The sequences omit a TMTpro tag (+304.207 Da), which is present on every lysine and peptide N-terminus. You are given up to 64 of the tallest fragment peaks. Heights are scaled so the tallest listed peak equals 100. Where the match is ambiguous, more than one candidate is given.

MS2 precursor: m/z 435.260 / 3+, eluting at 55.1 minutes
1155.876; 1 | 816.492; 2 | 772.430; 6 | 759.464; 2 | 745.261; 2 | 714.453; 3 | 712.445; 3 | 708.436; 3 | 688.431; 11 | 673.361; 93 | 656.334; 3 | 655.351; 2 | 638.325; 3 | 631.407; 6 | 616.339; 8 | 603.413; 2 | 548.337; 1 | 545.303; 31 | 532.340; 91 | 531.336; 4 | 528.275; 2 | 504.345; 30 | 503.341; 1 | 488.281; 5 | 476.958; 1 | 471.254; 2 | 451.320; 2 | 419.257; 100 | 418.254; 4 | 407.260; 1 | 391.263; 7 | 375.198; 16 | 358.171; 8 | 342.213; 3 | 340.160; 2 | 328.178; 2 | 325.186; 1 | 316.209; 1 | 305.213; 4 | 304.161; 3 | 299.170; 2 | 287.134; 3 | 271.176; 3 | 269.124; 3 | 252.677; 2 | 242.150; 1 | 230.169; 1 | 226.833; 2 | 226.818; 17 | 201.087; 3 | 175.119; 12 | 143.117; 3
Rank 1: NIVGAGLAER, 0.99
PTMs: only the fixed ones; Calculated mass: 1302.7580 Da; Intensity explained: 87%; Bonds covered: 9 of 9; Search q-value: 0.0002; Protein match: S-adenosylmethionine synthase (metK, Q6MPK2); Protein positions: 285-294; Residues the ladder does not order: none
Fragment matches:
1155.876; 1 <unknown> | 816.492; 2 <b6> | 772.430; 6 <y8> | 759.464; 2 <b5> | 745.261; 2 <unknown> | 714.453; 3 <unknown> | 712.445; 3 <unknown> | 708.436; 3 <unknown> | 688.431; 11 <b4> | 673.361; 93 <y7> | 656.334; 3 <y7-NH3> | 655.351; 2 <y7-H2O> | 638.325; 3 <unknown> | 631.407; 6 <b3> | 616.339; 8 <y6> | 603.413; 2 <a3> | 548.337; 1 <unknown> | 545.303; 31 <y5> | 532.340; 91 <b2> | 531.336; 4 <unknown> | 528.275; 2 <y5-NH3> | 504.345; 30 <a2> | 503.341; 1 <unknown> | 488.281; 5 <y4> | 476.958; 1 <unknown> | 471.254; 2 <y4-NH3> | 451.320; 2 <unknown> | 419.257; 100 <b1> | 418.254; 4 <unknown> | 407.260; 1 <unknown> | 391.263; 7 <a1> | 375.198; 16 <y3> | 358.171; 8 <y3-NH3> | 342.213; 3 <unknown> | 340.160; 2 <unknown> | 328.178; 2 <y7-H2O(2+)> | 325.186; 1 <unknown> | 316.209; 1 <unknown> | 305.213; 4 <cleaved tag> | 304.161; 3 <y2> | 299.170; 2 <internal GAGL> | 287.134; 3 <y2-NH3> | 271.176; 3 <unknown> | 269.124; 3 <unknown> | 252.677; 2 <unknown> | 242.150; 1 <internal AGL> | 230.169; 1 <unknown> | 226.833; 2 <unknown> | 226.818; 17 <unknown> | 201.087; 3 <internal AE> | 175.119; 12 <y1> | 143.117; 3 <unknown>

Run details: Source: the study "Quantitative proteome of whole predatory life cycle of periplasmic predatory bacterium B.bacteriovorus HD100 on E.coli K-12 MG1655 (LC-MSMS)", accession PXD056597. Source species: Bdellovibrio bacteriovorus HD100. Proteins were proteolysed with trypsin. Recorded on Orbitrap Fusion Lumos.